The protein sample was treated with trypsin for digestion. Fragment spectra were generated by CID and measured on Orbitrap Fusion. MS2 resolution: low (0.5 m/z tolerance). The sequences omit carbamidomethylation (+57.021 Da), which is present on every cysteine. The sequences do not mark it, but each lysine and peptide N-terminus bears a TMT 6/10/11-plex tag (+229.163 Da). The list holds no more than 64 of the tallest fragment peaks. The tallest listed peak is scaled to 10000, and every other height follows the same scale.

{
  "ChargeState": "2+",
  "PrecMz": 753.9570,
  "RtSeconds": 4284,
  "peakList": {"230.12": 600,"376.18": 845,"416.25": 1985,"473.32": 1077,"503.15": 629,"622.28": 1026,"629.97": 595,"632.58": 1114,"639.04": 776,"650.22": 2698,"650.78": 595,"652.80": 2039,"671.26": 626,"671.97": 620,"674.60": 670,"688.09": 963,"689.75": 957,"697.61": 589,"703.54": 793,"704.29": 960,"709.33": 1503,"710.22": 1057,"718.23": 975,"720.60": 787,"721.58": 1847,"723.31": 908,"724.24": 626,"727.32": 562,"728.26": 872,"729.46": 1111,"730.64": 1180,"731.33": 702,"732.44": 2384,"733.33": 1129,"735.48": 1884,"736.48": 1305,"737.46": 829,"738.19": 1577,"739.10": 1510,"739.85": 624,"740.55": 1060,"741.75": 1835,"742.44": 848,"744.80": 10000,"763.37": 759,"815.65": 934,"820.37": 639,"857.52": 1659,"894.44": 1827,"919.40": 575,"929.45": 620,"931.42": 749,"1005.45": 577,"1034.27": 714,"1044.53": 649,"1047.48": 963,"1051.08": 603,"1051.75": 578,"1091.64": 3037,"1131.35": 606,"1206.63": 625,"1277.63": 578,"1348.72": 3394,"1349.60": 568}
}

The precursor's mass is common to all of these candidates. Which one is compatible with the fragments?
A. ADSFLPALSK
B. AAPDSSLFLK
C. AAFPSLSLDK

The peptide is ADSFLPALSK (A).

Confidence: almost certain
Assigned peaks: 376.18 = y1; 416.25 = b2; 503.15 = b3; 622.28 = a4; 650.22 = b4; 744.80 = precursor-H2O^2; 763.37 = b5; 857.52 = y6; 931.42 = b7; 1044.53 = b8; 1091.64 = y8; 1206.63 = y9